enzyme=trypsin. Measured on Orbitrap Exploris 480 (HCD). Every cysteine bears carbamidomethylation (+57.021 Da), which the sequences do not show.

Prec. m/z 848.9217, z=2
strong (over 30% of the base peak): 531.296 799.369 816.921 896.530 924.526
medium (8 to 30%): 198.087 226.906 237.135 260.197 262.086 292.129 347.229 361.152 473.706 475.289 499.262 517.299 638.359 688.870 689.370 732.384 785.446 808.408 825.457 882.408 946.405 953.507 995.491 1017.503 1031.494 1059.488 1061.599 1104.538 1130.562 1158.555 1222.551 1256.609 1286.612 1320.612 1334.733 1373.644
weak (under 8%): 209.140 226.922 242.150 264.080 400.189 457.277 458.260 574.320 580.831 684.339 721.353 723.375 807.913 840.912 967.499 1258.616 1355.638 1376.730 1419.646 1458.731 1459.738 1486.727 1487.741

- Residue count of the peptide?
  The peptide has 14 residues.

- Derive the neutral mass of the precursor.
  In daltons, 1695.829, from (m/z − 1.00728) × 2.

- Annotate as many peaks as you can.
  260.197 (y2); 347.229 (y3); 400.189 (b7²⁺); 457.277 (y4-H2O); 458.260 (y4-NH3); 473.706 (b8²⁺); 475.289 (y4); 499.262 (b4); 684.339 (b6); 799.369 (b7); 816.921 (precursor-CH4SO²⁺); 882.408 (b8-CH4SO); 946.405 (b8); 995.491 (y8-H2O); 1031.494 (a9); 1059.488 (b9); 1158.555 (b10-CH4SO); 1222.551 (b10); 1286.612 (b11-CH4SO); 1373.644 (b12-CH4SO); 1486.727 (b13-CH4SO); 1487.741 (b13-CH4SO M+1)

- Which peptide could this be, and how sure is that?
  RNVEGQDM(ox)LYQSLK 0.99

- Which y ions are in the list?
  y2, y3 and y4.

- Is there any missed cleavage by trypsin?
  1 altogether: after R1.

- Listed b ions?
  b4, b6, b7, b8, b9 and b10.